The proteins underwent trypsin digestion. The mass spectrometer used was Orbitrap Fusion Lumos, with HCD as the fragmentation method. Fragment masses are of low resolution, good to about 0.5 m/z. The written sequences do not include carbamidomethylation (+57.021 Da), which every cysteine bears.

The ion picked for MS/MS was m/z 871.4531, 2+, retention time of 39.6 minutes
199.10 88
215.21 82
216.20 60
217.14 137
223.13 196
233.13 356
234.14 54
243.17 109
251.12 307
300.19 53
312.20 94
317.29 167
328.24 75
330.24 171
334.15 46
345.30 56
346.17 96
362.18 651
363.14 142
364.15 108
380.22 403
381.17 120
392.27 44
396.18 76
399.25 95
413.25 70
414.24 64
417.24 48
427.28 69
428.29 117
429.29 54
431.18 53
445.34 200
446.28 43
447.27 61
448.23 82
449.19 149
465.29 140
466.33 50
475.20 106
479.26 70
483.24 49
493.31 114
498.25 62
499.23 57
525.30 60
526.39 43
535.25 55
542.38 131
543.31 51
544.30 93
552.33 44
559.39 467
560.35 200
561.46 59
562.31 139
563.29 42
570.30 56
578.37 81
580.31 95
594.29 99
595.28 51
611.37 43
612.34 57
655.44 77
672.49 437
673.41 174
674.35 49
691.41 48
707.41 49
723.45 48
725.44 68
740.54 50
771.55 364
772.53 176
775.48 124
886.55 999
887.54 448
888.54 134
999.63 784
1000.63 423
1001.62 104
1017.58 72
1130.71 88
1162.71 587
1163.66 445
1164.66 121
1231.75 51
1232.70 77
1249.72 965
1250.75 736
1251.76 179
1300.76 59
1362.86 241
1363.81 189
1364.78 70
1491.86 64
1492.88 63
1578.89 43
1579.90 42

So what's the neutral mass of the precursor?
Evaluating 2 × (m/z − 1.00728) gives 1740.892 Da.

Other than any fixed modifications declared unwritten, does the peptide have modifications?
No.

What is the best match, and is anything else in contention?
YSELSYIDVLNQGLK, 0.99

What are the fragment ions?
886.55,y(8)+
1249.72,y(11)+
999.63,y(9)+
1250.75,y(11)+ isotope
362.18,b(3)-H2O+
1162.71,y(10)+
559.39,y(5)+
887.54,y(8)+ isotope
1163.66,y(10)+ isotope
672.49,y(6)+
1000.63,y(9)+ isotope
380.22,b(3)+
771.55,y(7)+
233.13,b(2)-H2O+
251.12,b(2)+
1362.86,y(12)+
445.34,y(4)+
560.35,y(5)+ isotope
223.13,a(2)+
1363.81,y(12)+ isotope
772.53,y(7)+ isotope
673.41,y(6)+ isotope
317.29,y(3)+
363.14,b(3)-H2O+ isotope
465.29,a(4)+
562.31,b(5)-H2O+
542.38,y(5)-NH3+
381.17,b(3)+ isotope
428.29,y(4)-NH3+
493.31,b(4)+
243.17,y(2)-NH3+
475.20,b(4)-H2O+
580.31,b(5)+
655.44,y(6)-NH3+
1232.70,y(11)-NH3+
427.28,y(4)-H2O+
725.44,b(6)-H2O+
1491.86,y(13)+
1492.88,y(13)+ isotope
300.19,y(3)-NH3+
543.31,y(5)-NH3+ isotope
1231.75,y(11)-H2O+
552.33,a(5)+
446.28,y(4)+ isotope